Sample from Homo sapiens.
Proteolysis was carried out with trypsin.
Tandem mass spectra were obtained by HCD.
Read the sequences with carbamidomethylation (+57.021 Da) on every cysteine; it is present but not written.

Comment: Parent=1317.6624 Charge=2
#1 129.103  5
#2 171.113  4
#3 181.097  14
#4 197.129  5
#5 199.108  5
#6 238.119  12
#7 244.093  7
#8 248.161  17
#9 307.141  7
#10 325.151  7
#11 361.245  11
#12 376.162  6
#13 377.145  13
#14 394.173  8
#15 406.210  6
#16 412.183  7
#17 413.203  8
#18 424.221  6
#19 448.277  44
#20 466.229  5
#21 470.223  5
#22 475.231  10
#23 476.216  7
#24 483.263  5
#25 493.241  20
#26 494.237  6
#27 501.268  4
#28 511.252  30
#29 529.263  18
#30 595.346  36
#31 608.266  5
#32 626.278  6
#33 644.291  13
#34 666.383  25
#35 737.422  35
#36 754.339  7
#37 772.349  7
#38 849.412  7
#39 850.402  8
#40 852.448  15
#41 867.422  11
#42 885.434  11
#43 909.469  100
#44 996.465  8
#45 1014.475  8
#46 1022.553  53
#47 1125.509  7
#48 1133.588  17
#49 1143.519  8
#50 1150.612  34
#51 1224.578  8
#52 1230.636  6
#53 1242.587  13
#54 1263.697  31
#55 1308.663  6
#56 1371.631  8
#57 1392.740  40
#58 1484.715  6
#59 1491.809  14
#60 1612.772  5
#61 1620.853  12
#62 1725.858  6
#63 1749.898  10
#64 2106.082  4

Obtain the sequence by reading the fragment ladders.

Precursor: m/z 1317.6624; charge: 2+; neutral mass: 2633.310 Da.

y series, reading in from the C-terminus, initial value water plus a proton (19.018):
y2 248.161: +229.143 = possibly K + T (order not shown)
y3 361.245: +113.084 = L/I
y4 448.277: +87.032 = S
y5 595.346: +147.069 = F
y6 666.383: +71.037 = A
y7 737.422: +71.039 = A
y8 852.448: +115.026 = D
y9 909.469: +57.021 = G
y10 1022.553: +113.084 = L/I
y11 1150.612: +128.059 = Q
y12 1263.697: +113.085 = L/I
y13 1392.740: +129.043 = E
y14 1491.809: +99.069 = V
y15 1620.853: +129.044 = E
y16 1749.898: +129.045 = E
y? 2106.082: +356.184 = unidentified residues
Remaining mass between the last y ion and MH+: 528.24 = unidentified residues

With a proton (1.007) as the starting point, the b ladder from the N-terminus reads:
b? 529.263: +528.256 = unidentified residues
b? 644.291: +115.028 = D
b? 772.349: +128.058 = Q
b? 885.434: +113.085 = L/I
b? 1014.475: +129.041 = E
b? 1143.519: +129.044 = E
b? 1242.587: +99.068 = V
b? 1371.631: +129.044 = E
b? 1484.715: +113.084 = L/I
b? 1612.772: +128.057 = Q
b? 1725.858: +113.086 = L/I

These steps get as far as [gap 528.256]DQLEEVELQLGDAAFSL[gap 229.143], leaving the gaps open. Each L may be isoleucine.

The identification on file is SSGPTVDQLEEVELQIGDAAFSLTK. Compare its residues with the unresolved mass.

528.256 Da is SSGPTV, whose residues add up to 528.254.
229.143 Da is TK, whose residues add up to 229.143.
Total: 2633.307 Da calculated, 2633.310 Da from the precursor.

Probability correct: 99%
Explained peaks: 129.103 (y1-H2O), 171.113 (internal IG), 181.097 (internal PT-H2O), 199.108 (internal PT), 244.093 (internal DQ), 248.161 (y2), 361.245 (y3), 412.183 (b5-H2O), 413.203 (internal PTVD), 448.277 (y4), 501.268 (a6), 511.252 (b6-H2O), 529.263 (b6), 595.346 (y5), 626.278 (b7-H2O), 644.291 (b7), 666.383 (y6), 737.422 (y7), 754.339 (b8-H2O), 772.349 (b8), 852.448 (y8), 867.422 (b9-H2O), 885.434 (b9), 909.469 (y9), 996.465 (b10-H2O), 1014.475 (b10), 1022.553 (y10), 1125.509 (b11-H2O), 1133.588 (y11-NH3), 1143.519 (b11), 1150.612 (y11), 1224.578 (b12-H2O), 1230.636 (y23(2+)), 1242.587 (b12), 1263.697 (y12), 1308.663 (parent-H2O(2+)), 1371.631 (b13), 1392.740 (y13), 1484.715 (b14), 1491.809 (y14), 1612.772 (b15), 1620.853 (y15), 1725.858 (b16), 1749.898 (y16), 2106.082 (y19)